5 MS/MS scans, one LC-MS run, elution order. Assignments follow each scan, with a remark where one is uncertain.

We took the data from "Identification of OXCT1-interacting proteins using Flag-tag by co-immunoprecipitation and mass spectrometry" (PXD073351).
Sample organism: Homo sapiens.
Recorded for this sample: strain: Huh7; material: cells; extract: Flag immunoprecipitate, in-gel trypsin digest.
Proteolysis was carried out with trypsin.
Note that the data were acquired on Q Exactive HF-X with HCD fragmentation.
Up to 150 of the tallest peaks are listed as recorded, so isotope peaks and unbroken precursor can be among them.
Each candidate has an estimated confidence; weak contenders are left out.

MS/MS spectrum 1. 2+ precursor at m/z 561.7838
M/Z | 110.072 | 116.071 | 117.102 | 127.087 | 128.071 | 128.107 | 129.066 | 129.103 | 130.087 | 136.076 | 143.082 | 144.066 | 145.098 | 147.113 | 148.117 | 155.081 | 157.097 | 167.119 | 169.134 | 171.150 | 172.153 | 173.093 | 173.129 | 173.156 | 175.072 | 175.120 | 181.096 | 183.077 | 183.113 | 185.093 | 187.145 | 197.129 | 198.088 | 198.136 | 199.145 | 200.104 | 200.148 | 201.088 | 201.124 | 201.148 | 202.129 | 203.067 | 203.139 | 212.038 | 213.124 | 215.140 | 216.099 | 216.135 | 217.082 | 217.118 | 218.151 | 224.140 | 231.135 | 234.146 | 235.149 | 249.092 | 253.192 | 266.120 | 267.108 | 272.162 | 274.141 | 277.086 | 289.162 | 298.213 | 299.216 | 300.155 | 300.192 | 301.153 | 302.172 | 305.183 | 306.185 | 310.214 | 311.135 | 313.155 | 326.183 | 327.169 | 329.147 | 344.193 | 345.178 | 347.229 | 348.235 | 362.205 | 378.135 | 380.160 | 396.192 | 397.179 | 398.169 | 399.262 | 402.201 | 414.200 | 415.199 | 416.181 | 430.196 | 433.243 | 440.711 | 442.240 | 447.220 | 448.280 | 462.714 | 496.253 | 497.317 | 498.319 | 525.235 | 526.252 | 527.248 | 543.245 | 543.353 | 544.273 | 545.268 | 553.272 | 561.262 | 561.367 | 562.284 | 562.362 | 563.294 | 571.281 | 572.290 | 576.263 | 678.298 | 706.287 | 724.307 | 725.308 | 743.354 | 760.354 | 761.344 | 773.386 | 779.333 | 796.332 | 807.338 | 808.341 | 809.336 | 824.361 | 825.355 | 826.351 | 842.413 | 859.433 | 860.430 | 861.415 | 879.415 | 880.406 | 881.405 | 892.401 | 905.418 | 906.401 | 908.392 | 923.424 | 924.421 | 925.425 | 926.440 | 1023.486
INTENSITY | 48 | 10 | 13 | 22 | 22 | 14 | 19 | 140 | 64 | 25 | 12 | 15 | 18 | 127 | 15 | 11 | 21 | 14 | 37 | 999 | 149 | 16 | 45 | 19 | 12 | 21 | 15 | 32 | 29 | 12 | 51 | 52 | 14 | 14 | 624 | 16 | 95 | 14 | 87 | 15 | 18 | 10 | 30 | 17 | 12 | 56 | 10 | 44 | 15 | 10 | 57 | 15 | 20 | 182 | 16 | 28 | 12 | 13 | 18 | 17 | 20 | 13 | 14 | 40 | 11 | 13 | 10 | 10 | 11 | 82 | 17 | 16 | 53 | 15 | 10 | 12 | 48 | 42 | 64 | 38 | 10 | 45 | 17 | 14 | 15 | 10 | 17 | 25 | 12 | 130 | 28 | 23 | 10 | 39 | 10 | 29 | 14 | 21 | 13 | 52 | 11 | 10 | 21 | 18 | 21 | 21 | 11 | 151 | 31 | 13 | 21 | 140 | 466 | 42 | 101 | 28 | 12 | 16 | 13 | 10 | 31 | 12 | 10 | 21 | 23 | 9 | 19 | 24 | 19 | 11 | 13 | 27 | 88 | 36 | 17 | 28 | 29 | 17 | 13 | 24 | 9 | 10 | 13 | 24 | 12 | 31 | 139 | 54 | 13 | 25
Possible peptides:
1. VVVTMEHSAK with a sodium ion in place of a proton (+21.982 Da); the site is not settled (confidence 90%)
Observed mass: 1121.553 Da
Ion assignments:
147.113,y1
218.151,y2
305.183,y3
442.240,y4
724.307,y6
825.355,y7
924.421,y8
462.714,y8++
1023.486,y9
199.145,b2
298.213,b3
399.262,b4
905.418,b8
129.103,y1-H2O
130.087,y1-NH3
201.124,y2-NH3
807.338,y7-H2O
171.150,a2
553.272,parent-NH3++
300.192,VVT internal
110.072,imm(H)
148.117,y1 isotope
172.153,a2 isotope
173.156,a2 2nd isotope
200.148,b2 isotope
202.129,y2-NH3 isotope
299.216,b3 isotope
306.185,y3 isotope
725.308,y6 isotope
808.341,y7-H2O isotope
826.351,y7 isotope
925.425,y8 isotope

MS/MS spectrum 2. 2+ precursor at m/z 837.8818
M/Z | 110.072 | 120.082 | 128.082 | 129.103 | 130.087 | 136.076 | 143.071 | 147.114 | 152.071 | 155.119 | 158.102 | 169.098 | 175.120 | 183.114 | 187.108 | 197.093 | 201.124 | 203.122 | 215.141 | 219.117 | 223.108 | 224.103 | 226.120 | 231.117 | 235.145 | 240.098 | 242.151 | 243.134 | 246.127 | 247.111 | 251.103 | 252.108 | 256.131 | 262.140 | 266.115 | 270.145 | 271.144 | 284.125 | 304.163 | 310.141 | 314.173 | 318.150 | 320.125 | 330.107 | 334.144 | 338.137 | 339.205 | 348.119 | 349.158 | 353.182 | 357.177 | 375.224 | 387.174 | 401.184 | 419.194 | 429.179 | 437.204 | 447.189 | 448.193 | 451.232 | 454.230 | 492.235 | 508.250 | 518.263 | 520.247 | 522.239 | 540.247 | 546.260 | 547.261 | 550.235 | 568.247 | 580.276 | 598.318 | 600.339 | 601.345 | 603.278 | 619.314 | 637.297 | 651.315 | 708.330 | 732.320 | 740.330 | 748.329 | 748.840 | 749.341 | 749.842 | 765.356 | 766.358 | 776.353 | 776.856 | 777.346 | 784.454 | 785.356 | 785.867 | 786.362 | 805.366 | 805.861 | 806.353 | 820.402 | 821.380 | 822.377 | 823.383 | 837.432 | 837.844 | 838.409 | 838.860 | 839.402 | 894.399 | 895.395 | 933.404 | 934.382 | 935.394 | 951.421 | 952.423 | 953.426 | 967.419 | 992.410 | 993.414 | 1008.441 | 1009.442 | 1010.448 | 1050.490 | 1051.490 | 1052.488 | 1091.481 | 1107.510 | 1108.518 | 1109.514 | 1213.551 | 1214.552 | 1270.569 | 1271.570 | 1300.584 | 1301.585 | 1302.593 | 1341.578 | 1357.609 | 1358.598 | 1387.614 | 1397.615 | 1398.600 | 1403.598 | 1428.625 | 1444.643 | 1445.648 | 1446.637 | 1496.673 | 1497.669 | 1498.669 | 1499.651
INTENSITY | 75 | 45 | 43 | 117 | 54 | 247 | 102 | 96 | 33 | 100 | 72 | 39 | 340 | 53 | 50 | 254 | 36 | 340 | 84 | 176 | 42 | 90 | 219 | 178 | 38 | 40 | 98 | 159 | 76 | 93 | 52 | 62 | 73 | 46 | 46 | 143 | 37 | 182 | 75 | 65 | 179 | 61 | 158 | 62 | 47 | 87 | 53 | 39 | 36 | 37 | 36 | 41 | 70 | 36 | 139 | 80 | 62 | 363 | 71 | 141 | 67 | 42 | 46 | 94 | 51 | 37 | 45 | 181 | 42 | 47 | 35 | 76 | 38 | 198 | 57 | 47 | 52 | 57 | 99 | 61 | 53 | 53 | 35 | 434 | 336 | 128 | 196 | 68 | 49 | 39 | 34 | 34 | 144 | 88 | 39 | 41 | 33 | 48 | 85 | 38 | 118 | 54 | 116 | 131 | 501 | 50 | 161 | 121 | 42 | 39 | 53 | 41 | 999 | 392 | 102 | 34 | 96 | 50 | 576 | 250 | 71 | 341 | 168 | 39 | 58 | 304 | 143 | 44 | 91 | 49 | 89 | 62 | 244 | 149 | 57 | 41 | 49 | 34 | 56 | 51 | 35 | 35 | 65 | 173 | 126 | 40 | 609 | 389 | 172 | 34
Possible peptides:
1. MVSSYVGE(+57.02)NAEFER (confidence 50%)
2. MVSSYVGENAE(+57.02)FER (confidence 10%)
3. none of these (confidence 40%)
Observed mass: 1673.749 Da
Ion assignments (first sequence):
175.120,y1
304.163,y2
451.232,y3
580.276,y4
651.315,y5
765.356,y6
951.421,y7
1008.441,y8
1107.510,y9
1270.569,y10
1357.609,y11
1444.643,y12
231.117,b2
318.150,b3
568.247,b5
748.329,y6-NH3
933.404,y7-H2O
387.174,b4-H2O
550.235,b5-H2O
203.122,a2
540.247,a5
320.125,SSY-H2O internal
338.137,SSY internal
437.204,VSSY internal
120.082,imm(F)
136.076,imm(Y)
766.358,y6 isotope
952.423,y7 isotope
953.426,y7 2nd isotope
1009.442,y8 isotope
1010.448,y8 2nd isotope
1108.518,y9 isotope
1109.514,y9 2nd isotope
1271.570,y10 isotope
1445.648,y12 isotope

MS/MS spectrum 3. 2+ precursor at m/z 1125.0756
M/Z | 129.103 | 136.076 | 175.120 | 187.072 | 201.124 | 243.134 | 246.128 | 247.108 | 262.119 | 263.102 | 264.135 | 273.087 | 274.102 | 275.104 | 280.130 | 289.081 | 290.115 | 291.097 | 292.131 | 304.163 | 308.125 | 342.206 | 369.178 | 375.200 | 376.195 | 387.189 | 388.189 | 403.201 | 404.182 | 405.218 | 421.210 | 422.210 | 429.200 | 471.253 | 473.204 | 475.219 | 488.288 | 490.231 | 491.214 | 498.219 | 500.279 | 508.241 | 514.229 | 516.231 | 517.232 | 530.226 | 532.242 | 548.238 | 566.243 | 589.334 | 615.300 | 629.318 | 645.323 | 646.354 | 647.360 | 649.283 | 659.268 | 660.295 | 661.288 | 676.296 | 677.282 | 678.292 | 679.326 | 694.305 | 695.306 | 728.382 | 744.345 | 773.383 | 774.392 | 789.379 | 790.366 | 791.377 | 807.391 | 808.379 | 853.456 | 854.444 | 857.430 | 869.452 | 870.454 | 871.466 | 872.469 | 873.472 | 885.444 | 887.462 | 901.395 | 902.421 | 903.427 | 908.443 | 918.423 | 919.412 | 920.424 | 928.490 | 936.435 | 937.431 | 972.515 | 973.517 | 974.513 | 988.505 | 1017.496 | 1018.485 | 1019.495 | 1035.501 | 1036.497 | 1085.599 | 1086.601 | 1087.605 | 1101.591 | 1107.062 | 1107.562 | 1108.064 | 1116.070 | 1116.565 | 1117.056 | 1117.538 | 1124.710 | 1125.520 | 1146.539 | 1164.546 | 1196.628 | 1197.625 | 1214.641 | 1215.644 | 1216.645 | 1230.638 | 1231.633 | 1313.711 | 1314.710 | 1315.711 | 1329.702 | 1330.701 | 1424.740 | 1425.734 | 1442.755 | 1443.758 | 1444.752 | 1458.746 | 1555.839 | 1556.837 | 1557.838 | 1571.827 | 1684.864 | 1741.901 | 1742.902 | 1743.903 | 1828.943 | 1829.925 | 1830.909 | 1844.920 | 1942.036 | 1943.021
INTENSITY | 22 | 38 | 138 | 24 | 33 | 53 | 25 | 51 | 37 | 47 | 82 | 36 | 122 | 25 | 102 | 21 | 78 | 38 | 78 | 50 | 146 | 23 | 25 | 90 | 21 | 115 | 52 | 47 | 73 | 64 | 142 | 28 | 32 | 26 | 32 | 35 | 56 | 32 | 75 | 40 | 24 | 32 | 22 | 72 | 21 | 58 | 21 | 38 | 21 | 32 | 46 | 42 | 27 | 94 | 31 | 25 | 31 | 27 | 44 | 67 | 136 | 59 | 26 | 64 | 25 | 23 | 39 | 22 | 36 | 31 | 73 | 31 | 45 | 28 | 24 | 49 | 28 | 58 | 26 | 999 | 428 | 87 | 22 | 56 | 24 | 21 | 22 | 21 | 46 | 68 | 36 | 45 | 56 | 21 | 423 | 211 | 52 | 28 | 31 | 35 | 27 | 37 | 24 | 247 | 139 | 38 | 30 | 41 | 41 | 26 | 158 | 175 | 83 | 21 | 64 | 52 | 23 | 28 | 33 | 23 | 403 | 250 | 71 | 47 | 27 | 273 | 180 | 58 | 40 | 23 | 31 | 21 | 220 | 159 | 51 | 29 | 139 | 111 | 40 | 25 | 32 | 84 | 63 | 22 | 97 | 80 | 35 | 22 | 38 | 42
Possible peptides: unidentified
Observed mass: 2248.137 Da

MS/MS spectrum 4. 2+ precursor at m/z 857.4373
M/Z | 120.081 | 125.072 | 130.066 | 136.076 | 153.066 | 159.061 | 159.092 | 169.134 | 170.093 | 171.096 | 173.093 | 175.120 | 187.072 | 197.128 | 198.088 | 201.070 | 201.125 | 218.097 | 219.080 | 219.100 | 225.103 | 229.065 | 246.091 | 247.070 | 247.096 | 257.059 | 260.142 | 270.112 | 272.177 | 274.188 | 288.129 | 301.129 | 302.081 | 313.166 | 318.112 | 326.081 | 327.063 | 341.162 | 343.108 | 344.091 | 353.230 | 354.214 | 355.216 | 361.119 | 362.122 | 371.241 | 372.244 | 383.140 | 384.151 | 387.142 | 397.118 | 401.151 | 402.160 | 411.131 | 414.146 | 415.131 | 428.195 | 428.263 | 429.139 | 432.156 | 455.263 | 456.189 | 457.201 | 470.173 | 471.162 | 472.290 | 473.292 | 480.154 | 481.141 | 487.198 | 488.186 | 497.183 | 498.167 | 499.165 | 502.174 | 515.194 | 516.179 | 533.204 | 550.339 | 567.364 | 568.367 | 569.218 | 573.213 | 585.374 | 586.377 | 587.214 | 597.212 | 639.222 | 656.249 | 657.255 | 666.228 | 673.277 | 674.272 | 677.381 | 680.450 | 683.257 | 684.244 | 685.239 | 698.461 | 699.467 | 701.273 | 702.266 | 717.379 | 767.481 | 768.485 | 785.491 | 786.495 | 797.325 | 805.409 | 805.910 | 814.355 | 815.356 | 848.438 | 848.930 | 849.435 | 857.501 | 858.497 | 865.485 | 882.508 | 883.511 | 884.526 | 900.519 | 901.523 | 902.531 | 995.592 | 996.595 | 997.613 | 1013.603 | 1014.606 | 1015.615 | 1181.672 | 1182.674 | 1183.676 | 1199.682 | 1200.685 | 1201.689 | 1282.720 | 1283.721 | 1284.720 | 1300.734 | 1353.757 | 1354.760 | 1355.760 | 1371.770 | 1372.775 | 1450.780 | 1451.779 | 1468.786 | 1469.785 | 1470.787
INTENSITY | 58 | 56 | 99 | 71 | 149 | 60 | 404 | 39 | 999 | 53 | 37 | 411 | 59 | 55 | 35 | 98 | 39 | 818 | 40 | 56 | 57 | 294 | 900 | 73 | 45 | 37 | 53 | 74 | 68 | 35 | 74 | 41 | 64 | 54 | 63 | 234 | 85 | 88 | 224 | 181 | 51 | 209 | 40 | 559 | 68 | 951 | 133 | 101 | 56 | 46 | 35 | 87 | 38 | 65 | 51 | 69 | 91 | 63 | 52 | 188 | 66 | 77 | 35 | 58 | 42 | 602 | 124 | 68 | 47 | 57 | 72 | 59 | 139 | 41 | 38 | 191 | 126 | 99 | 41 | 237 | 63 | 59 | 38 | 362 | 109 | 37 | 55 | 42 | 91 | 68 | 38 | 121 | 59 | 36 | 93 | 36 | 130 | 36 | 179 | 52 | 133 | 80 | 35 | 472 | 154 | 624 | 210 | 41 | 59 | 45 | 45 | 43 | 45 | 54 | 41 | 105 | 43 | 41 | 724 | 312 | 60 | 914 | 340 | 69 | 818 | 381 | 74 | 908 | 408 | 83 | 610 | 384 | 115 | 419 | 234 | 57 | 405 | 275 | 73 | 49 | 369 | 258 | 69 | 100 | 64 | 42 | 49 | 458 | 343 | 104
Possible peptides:
1. NMDAT(-18.01)WLDSLLTPVR (confidence 75%)
2. NMDATWLD(-18.01)SLLTPVR (confidence 5%)
3. NMDATWLDS(-18.01)LLTPVR (confidence 5%)
Observed mass: 1712.860 Da
Ion assignments (first sequence):
175.120,y1
274.188,y2
371.241,y3
472.290,y4
585.374,y5
698.461,y6
785.491,y7
900.519,y8
1013.603,y9
1199.682,y10
1282.720,y11
1353.757,y12
677.381,y12++
1468.786,y13
246.091,b2
361.119,b3
432.156,b4
515.194,b5
701.273,b6
814.355,b7
353.230,y3-H2O
354.214,y3-NH3
455.263,y4-NH3
567.364,y5-H2O
680.450,y6-H2O
767.481,y7-H2O
882.508,y8-H2O
995.592,y9-H2O
1181.672,y10-H2O
1450.780,y13-H2O
229.065,b2-NH3
343.108,b3-H2O
344.091,b3-NH3
414.146,b4-H2O
415.131,b4-NH3
497.183,b5-H2O
498.167,b5-NH3
683.257,b6-H2O
684.244,b6-NH3
797.325,b7-NH3
218.097,a2
487.198,a5
673.277,a6
848.438,parent-H2O++
848.930,parent-NH3++
169.134,PV-CO internal
187.072,DA internal
197.128,PV internal
201.125,SL internal
270.112,DAT(-18.01) internal
318.112,MDA internal
341.162,AT(-18.01)W internal
401.151,MDAT(-18.01) internal
456.189,DAT(-18.01)W internal
159.092,imm(W)
219.100,a2 isotope
247.096,b2 isotope
355.216,y3-NH3 isotope
362.122,b3 isotope
372.244,y3 isotope
473.292,y4 isotope
568.367,y5-H2O isotope
586.377,y5 isotope
699.467,y6 isotope
768.485,y7-H2O isotope
786.495,y7 isotope
815.356,b7 isotope
849.435,parent-NH3++ isotope
883.511,y8-H2O isotope
901.523,y8 isotope
902.531,y8 2nd isotope
996.595,y9-H2O isotope
1014.606,y9 isotope
1015.615,y9 2nd isotope
1182.674,y10-H2O isotope
1183.676,y10-H2O 2nd isotope
1200.685,y10 isotope
1201.689,y10 2nd isotope
1283.721,y11 isotope
1284.720,y11 2nd isotope
1354.760,y12 isotope
1355.760,y12 2nd isotope
1451.779,y13-H2O isotope
1469.785,y13 isotope
1470.787,y13 2nd isotope

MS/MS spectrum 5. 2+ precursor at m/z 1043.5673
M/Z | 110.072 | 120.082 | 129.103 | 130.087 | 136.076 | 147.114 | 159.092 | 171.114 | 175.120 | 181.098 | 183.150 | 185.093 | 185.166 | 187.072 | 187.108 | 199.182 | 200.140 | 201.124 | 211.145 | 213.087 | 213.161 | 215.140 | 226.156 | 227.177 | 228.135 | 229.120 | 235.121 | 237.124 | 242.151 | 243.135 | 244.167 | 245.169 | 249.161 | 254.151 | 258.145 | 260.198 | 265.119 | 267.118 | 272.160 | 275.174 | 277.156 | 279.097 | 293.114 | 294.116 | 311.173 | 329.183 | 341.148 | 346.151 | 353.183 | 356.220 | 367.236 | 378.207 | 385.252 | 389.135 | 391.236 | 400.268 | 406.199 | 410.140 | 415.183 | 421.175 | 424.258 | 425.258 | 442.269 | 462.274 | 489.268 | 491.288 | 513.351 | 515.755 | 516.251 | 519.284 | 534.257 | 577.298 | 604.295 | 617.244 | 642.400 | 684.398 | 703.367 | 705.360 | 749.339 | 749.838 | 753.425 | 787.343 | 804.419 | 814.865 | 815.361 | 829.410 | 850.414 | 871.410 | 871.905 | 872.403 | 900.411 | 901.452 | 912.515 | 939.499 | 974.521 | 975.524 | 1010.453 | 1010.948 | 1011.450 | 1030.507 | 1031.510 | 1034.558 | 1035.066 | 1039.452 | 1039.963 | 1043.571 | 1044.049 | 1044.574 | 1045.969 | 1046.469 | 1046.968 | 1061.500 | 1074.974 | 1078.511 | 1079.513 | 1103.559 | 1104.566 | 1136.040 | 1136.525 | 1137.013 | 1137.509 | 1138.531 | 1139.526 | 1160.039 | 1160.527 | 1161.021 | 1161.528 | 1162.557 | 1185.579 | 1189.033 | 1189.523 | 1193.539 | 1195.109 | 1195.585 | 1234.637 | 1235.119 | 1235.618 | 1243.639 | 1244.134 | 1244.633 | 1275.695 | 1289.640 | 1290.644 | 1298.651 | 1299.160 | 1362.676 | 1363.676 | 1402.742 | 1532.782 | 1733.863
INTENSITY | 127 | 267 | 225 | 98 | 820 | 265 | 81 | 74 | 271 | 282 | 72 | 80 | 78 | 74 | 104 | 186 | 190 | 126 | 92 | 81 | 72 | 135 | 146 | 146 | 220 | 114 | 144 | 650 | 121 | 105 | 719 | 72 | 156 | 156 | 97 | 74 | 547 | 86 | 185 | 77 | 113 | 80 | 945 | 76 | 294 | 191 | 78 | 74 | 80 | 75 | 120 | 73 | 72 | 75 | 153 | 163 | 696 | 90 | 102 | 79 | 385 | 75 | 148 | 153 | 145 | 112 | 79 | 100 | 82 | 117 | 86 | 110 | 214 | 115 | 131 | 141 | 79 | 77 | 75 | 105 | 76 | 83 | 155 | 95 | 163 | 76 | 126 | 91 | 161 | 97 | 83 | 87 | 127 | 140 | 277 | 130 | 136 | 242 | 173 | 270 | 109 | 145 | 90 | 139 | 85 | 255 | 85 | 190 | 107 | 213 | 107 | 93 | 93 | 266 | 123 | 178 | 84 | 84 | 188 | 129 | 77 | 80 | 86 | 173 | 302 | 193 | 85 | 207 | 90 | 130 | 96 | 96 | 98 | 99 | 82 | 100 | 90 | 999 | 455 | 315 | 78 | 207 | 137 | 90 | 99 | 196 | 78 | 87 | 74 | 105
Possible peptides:
1. (+57.02)-GLTLIELWEGLTVDDVQK (confidence 75%)
2. none of these (confidence 25%)
Observed mass: 2085.120 Da
Ion assignments:
147.114,y1
275.174,y2
489.268,y4
604.295,y5
703.367,y6
804.419,y7
974.521,y9
1103.559,y10
1289.640,y11
1402.742,y12
228.135,b2
329.183,b3
442.269,b4
684.398,b6
129.103,y1-H2O
130.087,y1-NH3
258.145,y2-NH3
311.173,b3-H2O
424.258,b4-H2O
200.140,a2
1034.558,parent-H2O++
159.092,imm(W)
425.258,b4-H2O isotope
975.524,y9 isotope
1035.066,parent-H2O++ isotope
1104.566,y10 isotope
1290.644,y11 isotope